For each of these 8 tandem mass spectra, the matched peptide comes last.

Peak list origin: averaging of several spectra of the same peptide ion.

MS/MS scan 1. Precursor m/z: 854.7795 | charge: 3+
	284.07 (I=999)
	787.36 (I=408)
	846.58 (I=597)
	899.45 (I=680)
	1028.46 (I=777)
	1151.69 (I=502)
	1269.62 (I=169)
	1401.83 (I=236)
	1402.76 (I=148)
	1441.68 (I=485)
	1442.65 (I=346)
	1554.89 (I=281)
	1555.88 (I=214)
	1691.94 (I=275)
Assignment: YVPDALIVHIGDQIEIFSNGAYK, probable, 90%
Molecular formula: C119H180N28O35
Explained intensity: 63%
Bonds covered: 6 of 22
Order taken from the database: Y1-V8, G11-D12, Q13-I14, I16-K23
Peak identities:
- y15^2+, 846.58
- y8, 899.45
- y9, 1028.46
- y11, 1269.62
- y13, 1441.68
- y13 iso1, 1442.65
- y14, 1554.89
- y14 iso1, 1555.88
- y15, 1691.94

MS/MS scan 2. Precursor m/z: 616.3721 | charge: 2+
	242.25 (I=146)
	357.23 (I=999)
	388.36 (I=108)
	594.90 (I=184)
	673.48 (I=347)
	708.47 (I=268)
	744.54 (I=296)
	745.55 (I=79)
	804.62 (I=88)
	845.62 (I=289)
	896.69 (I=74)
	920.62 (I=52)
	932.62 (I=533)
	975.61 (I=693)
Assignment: VTVSTAVSALRK, probable, 90%
Molecular formula: C53H98N16O17
Explained intensity: 35%
Bonds covered: 4 of 11
Order taken from the database: V1-V3, V7-K12
Peak identities:
- y6, 673.48
- y7, 744.54
- y8, 845.62
- y9, 932.62

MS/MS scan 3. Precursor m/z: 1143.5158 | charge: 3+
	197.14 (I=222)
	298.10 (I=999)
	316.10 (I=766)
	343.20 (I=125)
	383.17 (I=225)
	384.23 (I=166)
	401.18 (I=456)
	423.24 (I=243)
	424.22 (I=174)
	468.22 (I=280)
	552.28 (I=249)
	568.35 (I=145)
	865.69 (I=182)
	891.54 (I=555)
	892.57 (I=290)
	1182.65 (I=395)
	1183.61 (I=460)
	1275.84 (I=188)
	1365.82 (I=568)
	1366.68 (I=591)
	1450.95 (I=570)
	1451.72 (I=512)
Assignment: VSEIVGLYSDEDDDN[Deamidated]AEWAHGSFPLEEYIK, probable, 90%
Molecular formula: C153H218N34O56
Explained intensity: 69%
Bonds covered: 7 of 29
Order taken from the database: V1-E3, I4-V5, G6-D10, E11-H20, G21-F23, P24-E26, Y28-K30
Peak identities:
- b3-18, 298.10
- b3, 316.10
- a4, 401.18
- y3, 423.24
- y4, 552.28
- y7, 891.54
- y7 iso1, 892.57
- y10, 1182.65
- y20^2+, 1183.61
- y22-18^2+ or y22-17^2+, 1275.84
- y23^2+ or b25-18^2+, 1365.82
- y25^2+, 1450.95

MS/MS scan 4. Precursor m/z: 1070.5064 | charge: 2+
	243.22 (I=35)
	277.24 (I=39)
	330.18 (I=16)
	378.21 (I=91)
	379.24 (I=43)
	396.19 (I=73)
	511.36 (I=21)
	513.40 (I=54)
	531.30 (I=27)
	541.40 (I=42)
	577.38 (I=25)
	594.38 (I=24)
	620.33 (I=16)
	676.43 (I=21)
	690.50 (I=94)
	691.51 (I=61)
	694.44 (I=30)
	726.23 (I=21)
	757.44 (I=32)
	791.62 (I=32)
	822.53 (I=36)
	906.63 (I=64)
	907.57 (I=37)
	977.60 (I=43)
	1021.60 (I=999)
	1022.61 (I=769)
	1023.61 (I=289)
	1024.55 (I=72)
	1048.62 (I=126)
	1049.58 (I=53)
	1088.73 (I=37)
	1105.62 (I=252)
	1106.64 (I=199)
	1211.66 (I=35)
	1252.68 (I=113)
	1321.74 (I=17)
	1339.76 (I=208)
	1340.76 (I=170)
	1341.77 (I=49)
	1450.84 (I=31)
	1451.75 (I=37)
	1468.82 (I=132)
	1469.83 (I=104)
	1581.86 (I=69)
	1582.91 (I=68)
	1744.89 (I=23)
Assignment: YMTYLESFGPEENYLRK, secure, 99%
Molecular formula: C98H142N22O30S
Explained intensity: 41%
Bonds covered: 8 of 16
Order taken from the database: Y1-T3, P10-E11, E12-K17
Peak identities:
- b2-18, 277.24
- b3-18, 378.21
- b3, 396.19
- a4, 531.30
- b4-18, 541.40
- y5-17, 676.43
- y13^2+, 791.62
- y6, 822.53
- y8, 1048.62
- y8 iso1, 1049.58
- y9-17, 1088.73
- y9, 1105.62
- y9 iso1, 1106.64
- y10, 1252.68
- y11-18, 1321.74
- y11, 1339.76
- y11 iso1, 1340.76
- y12-18, 1450.84
- y12-17, 1451.75
- y12, 1468.82
- y12 iso1, 1469.83
- y13, 1581.86
- y13 iso1, 1582.91
- y14, 1744.89

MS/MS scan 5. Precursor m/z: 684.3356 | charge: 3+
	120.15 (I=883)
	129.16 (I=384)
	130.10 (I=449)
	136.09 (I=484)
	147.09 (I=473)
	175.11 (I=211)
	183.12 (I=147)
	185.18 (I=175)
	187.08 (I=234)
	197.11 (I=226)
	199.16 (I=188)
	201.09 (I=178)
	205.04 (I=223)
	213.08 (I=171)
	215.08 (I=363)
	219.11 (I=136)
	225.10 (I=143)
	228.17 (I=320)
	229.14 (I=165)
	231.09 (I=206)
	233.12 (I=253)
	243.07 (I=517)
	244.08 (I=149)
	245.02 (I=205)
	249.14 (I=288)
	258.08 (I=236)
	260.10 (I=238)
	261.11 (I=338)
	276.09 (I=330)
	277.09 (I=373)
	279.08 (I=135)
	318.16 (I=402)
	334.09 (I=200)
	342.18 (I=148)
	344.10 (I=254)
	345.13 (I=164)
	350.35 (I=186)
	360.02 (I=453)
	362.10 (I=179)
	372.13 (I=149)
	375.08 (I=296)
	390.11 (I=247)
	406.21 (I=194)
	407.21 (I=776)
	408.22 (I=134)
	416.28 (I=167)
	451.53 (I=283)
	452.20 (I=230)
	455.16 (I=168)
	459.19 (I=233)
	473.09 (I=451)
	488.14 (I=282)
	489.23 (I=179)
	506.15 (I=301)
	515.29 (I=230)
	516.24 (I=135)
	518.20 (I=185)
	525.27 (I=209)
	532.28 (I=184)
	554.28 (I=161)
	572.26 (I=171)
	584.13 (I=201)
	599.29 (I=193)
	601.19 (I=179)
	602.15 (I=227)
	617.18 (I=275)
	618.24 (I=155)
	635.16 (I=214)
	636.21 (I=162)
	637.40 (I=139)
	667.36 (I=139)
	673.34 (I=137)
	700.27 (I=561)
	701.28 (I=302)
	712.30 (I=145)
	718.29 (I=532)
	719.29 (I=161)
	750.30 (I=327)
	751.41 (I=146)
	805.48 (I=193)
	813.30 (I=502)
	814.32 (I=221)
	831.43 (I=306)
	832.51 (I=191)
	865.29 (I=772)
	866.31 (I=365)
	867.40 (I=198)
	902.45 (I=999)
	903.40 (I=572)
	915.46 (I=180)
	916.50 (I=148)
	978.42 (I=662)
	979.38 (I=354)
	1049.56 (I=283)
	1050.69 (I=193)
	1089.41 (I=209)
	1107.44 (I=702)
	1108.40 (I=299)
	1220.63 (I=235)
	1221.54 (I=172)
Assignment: VQM[Oxidation]LETIIELDDEVMEK, secure, 99%
Molecular formula: C87H147N19O33S2
Explained intensity: 41%
Bonds covered: 13 of 16
Order taken from the database: V1-Q2, L4-T6
Peak identities:
- y1-18, 129.16
- y1, 147.09
- b2, 228.17
- y2-18, 258.08
- y2, 276.09
- y5^2+, 318.16
- b3, 375.08
- y3-17, 390.11
- y3, 407.21
- y3 iso1, 408.22
- b8^2+, 473.09
- b4 or y4-18, 488.14
- y4, 506.15
- y9^2+, 554.28
- b5-18, 599.29
- b5 or y5-18, 617.18
- y5, 635.16
- y11^2+, 667.36
- b6-18 or b12-18^2+, 700.27
- b6, 718.29
- b6 iso1, 719.29
- y6, 750.30
- y6 iso1, 751.41
- b7, 831.43
- b7 iso1, 832.51
- y7, 865.29
- y7 iso1, 866.31
- y8, 978.42
- y8 iso1, 979.38
- y9, 1107.44
- y9 iso1, 1108.40
- y10, 1220.63
- y10 iso1, 1221.54

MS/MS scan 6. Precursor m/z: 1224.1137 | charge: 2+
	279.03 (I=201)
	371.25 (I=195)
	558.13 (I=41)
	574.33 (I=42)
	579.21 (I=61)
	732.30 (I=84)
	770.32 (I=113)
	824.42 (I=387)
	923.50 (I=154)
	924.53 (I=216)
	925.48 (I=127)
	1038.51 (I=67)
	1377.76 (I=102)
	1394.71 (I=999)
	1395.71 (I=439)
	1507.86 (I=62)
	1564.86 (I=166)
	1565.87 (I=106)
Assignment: YDVYNDLGLPDSGNPRPVLGGTK, probable, 90%
Molecular formula: C108H167N29O36
Explained intensity: 78%
Bonds covered: 8 of 22
Order taken from the database: Y1-D2, V3-D6, P10-G13, P15-P17, V18-K23
Peak identities:
- b2, 279.03
- y6, 574.33
- b6, 770.32
- b8-17, 923.50
- y9, 924.53
- y9 iso1, 925.48
- y10, 1038.51
- y14-17, 1377.76
- y14, 1394.71
- y14 iso1, 1395.71
- y15, 1507.86
- y16, 1564.86
- y16 iso1, 1565.87

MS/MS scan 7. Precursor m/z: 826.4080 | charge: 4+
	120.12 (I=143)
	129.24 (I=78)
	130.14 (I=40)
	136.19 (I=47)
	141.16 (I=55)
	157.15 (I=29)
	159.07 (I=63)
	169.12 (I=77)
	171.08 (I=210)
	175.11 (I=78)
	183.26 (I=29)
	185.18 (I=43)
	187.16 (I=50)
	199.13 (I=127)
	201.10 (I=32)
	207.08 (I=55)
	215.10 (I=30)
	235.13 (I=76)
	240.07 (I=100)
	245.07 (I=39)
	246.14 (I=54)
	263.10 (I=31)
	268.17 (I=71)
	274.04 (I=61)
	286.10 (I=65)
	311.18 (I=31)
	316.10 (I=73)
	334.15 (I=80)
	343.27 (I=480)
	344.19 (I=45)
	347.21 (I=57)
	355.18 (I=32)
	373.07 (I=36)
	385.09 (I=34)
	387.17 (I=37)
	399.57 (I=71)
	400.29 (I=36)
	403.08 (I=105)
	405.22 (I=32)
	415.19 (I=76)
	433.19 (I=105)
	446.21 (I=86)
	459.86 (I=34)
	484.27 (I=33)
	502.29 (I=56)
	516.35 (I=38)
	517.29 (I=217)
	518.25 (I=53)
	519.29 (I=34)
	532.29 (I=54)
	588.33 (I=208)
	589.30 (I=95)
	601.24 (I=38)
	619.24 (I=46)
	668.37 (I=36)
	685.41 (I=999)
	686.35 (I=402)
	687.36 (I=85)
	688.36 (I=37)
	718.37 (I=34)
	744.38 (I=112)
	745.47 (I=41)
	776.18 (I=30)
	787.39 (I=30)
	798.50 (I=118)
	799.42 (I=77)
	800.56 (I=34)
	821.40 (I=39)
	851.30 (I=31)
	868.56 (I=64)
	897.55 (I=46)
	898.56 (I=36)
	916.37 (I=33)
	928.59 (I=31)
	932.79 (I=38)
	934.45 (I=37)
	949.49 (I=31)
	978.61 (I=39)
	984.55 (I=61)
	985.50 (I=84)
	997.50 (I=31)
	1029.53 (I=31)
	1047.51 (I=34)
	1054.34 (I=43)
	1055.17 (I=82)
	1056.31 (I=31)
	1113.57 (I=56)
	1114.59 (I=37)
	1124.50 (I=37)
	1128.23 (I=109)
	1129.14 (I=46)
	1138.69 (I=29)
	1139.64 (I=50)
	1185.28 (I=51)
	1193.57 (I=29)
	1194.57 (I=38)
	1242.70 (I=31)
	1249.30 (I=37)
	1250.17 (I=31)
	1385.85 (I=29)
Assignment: VVSFVSWELFDEQ[Deamidated]SDEYKESVLPAAVTAR, secure, 99%
Molecular formula: C150H224N34O50
Explained intensity: 61%
Bonds covered: 21 of 28
Order taken from the database: W7-E8, E12-Q13, S14-K18
Peak identities:
- F immonium, 120.12
- W immonium, 159.07
- a2, 171.08
- y1, 175.11
- b2, 199.13
- y2, 246.14
- b3-18, 268.17
- b3, 286.10
- y7^2+, 343.27
- y3, 347.21
- b4-18, 415.19
- b4, 433.19
- y4, 446.21
- y5, 517.29
- y5 iso1, 518.25
- b5, 532.29
- y6, 588.33
- y6 iso1, 589.30
- b6, 619.24
- y7-17, 668.37
- y7, 685.41
- y7 iso1, 686.35
- b7-18, 787.39
- y8, 798.50
- y8 iso1, 799.42
- y16^2+, 868.56
- y9, 897.55
- b8, 934.45
- y10, 984.55
- y18^2+, 997.50
- b9, 1047.51
- y19^2+, 1055.17
- y11, 1113.57
- y11 iso1, 1114.59
- y20^2+, 1128.23
- b10, 1194.57

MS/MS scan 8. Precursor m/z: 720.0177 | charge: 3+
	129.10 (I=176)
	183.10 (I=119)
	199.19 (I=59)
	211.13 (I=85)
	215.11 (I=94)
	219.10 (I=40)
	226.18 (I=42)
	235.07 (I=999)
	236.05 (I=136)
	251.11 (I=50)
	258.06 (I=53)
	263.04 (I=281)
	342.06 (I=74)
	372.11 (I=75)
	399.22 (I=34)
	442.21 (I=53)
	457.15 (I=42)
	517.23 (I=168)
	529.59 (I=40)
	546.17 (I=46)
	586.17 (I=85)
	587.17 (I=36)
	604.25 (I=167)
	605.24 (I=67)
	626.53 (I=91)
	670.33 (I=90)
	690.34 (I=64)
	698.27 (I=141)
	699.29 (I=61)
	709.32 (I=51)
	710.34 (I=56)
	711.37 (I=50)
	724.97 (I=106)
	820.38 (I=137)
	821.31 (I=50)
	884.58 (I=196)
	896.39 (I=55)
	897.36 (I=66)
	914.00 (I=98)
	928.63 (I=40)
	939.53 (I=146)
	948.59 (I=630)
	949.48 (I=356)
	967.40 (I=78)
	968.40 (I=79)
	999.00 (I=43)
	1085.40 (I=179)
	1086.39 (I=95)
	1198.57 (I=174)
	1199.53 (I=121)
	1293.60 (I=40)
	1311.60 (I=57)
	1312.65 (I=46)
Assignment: YVAGN[Deamidated]GFHIIGAHTDSPC[Carbamidomethyl]LK, secure, 99%
Molecular formula: C96H144N26O29S
Explained intensity: 64%
Bonds covered: 9 of 19
Order taken from the database: Y1-V2, A3-G4, N5-F7, G11-H13, T14-D15, P17-K20
Peak identities:
- y1-18, 129.10
- a2, 235.07
- b2, 263.04
- y4, 517.23
- b6-17, 546.17
- y5-18, 586.17
- y5-18 iso1, 587.17
- y5, 604.25
- y5 iso1, 605.24
- b13^2+, 670.33
- b7, 710.34
- y13^2+, 724.97
- y7, 820.38
- y16^2+, 884.58
- y18-18^2+ or y8-18, 939.53
- y18^2+, 948.59
- y10, 1085.40
- y10 iso1, 1086.39
- y11, 1198.57
- y11 iso1, 1199.53
- y12-18, 1293.60
- y12, 1311.60
- y12 iso1, 1312.65

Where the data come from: Sample organism: Zea mays. These are HCD spectra. Fragment tolerance: 0.5 m/z.